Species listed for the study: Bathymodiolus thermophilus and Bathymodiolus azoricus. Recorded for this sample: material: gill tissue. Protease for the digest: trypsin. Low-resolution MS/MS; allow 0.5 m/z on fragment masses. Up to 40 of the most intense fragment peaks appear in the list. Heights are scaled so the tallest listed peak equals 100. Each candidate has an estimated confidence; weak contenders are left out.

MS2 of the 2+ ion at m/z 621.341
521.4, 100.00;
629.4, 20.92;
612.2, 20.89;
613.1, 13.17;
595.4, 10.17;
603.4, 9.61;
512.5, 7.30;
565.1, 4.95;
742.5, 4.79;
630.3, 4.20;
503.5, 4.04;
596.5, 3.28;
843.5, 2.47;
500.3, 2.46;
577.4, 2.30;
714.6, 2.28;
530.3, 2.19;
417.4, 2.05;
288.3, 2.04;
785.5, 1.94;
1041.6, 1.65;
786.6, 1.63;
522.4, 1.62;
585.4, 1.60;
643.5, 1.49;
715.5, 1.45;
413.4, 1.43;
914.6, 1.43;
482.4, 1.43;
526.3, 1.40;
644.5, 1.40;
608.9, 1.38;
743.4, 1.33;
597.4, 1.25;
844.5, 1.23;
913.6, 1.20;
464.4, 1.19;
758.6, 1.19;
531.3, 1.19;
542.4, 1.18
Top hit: LSPTTIPDEIR [0.99]
Chemical formula: C54H92N14O19
Calculated monoisotopic mass: 1240.6663 Da
Explained intensity: 67%
Bonds covered: 7 of 10
Precursor neutral mass: 1240.667 Da
Fragment annotation: y2 at 288.3 | y3 at 417.4 | b5 at 500.3 | y9-H2O^2+ at 512.5 | y9^2+ at 521.4 | y10^2+ at 565.1 | b6-H2O at 595.4 | b6-H2O isotope at 596.5 | y5 at 629.4 | y5 isotope at 630.3 | y6 at 742.5 | y6 isotope at 743.4 | y7 at 843.5 | y7 isotope at 844.5